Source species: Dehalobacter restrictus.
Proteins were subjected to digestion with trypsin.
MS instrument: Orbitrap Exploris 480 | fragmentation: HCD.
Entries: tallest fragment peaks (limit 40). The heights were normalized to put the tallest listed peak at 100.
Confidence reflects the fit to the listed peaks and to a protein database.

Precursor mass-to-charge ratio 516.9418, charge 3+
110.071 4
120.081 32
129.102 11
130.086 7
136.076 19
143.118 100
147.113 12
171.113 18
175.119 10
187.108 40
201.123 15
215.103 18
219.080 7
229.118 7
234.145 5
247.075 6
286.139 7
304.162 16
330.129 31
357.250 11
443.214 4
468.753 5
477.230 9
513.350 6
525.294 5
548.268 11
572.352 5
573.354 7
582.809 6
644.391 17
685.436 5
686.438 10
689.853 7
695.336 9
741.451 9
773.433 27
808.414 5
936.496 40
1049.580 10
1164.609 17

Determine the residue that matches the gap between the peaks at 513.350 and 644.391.
The separation is 131.041, consistent with methionine (M) at residue mass 131.040.

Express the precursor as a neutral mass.
Mass (neutral) 1547.804 Da, computed as (m/z − 1.00728) × 3.

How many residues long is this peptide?
The peptide has 13 residues.

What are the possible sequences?
GIDVDLYEMRPLK [99%]

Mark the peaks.
y1-H2O at 129.102 | y1-NH3 at 130.086 | imm Y at 136.076 | a2 at 143.118 | y1 at 147.113 | b2 at 171.113 | internal DV-CO at 187.108 | internal ID-CO at 201.123 | internal DV at 215.103 | internal ID at 229.118 | b3 at 286.139 | internal DVD at 330.129 | y3 at 357.250 | internal IDVD at 443.214 | y7²⁺ at 468.753 | y4 at 513.350 | y8²⁺ at 525.294 | y9²⁺ at 582.809 | y5 at 644.391 | y11²⁺ at 689.853 | y6 at 773.433 | y7 at 936.496 | y8 at 1049.580 | y9 at 1164.609

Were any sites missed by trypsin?
None present.